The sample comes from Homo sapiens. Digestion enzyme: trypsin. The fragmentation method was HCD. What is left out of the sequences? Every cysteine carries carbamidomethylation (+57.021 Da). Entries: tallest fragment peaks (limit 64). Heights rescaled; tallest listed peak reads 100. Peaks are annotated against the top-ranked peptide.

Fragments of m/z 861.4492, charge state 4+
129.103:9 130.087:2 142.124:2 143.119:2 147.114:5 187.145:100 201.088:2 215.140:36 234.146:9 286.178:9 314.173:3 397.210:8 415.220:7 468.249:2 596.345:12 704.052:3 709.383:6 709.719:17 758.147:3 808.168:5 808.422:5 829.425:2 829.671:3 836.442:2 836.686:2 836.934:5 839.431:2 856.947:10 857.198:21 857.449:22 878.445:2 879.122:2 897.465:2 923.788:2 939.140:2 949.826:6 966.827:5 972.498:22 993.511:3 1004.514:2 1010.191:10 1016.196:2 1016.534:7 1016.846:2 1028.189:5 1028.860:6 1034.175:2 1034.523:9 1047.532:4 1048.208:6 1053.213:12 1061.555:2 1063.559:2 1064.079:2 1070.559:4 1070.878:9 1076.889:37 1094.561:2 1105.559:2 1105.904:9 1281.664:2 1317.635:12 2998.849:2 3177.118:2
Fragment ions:
147.114: y1 +K
234.146: y2 +S
397.210: y3 +Y
468.249: y4 +A
596.345: y5 +K
839.431: y7 +QD
709.383: y17+++
972.498: y23+++
1010.191: y24+++ +L
1053.213: y25+++ +E
1076.889: y26+++ +A
215.140: b2 +TL
286.178: b3 +A
415.220: b4 +E
1317.635: b11
949.826: b23+++
1016.196: b25+++ +KA
1070.559: b26+++ +Y
129.103: y1-H2O
130.087: y1-NH3
187.145: a2
856.947: p-H2O++++
857.198: p-NH3++++
201.088: internal-AE
314.173: internal-LAE
857.449: p-NH3++++ 13C
Shortlist: {"TLAELPEEYRDFYARRMVLHIQDKAYSK": "90%"}
Elemental formula: C155H240N42O45S
Monoisotopic mass: 3441.7503 Da
Precursor mass error: +5.0 ppm
Matched intensity: 72%
Bonds covered: 11 of 27
Source protein: tRNA wybutosine-synthesizing protein 5 (TYW5, A2RUC4)
Residues: 285-312
Protein's organism: Homo sapiens
Neutral mass: 3441.768 Da
Residues whose order the peaks leave open: T1-L2, P6-D11, F12-I21, Q22-D23